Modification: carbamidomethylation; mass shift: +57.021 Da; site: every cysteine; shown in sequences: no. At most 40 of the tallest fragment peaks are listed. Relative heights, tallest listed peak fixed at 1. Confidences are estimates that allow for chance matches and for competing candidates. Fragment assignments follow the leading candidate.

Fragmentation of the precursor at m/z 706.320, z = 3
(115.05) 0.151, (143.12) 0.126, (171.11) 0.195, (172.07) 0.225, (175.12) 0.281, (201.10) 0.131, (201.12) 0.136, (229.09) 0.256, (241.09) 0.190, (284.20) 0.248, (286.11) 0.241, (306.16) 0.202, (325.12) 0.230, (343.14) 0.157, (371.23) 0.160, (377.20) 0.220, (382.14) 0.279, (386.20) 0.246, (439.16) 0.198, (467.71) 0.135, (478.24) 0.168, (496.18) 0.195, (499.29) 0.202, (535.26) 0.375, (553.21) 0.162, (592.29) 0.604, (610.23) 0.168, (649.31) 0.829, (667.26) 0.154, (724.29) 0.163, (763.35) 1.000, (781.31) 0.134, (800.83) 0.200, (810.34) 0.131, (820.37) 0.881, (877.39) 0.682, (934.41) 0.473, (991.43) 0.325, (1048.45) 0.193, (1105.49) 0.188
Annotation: 175.12 is y1 +R, 306.16 is y2 +M, 377.20 is y3 +A, 478.24 is y4 +T, 535.26 is y5 +G, 592.29 is y6 +G, 649.31 is y7 +G, 763.35 is y9 +GG, 820.37 is y10 +G, 877.39 is y11 +G, 934.41 is y12 +G, 467.71 is y12²⁺, 991.43 is y13 +G, 1048.45 is y14 +G, 1105.49 is y15 +G, 171.11 is b2 +GL, 284.20 is b3 +I, 371.23 is b4 +S, 499.29 is b6 +GA, 800.83 is y24-H2O²⁺, 143.12 is a2, 115.05 is GG internal, 172.07 is GGG internal, 201.12 is IS internal, 229.09 is GGGG internal
Rank 1: GLISGAGGGGGGGGGGGGGGGGGGGGTAMR - 99%
PTMs: none | Chemical formula: C80H133N33O33S | Bond coverage: 18 of 29 | Protein: Calpain small subunit 1 (CAPNS1, P04632) | Measured neutral mass: 2115.938 Da

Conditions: Source species: Homo sapiens. Which fragmentation method? HCD.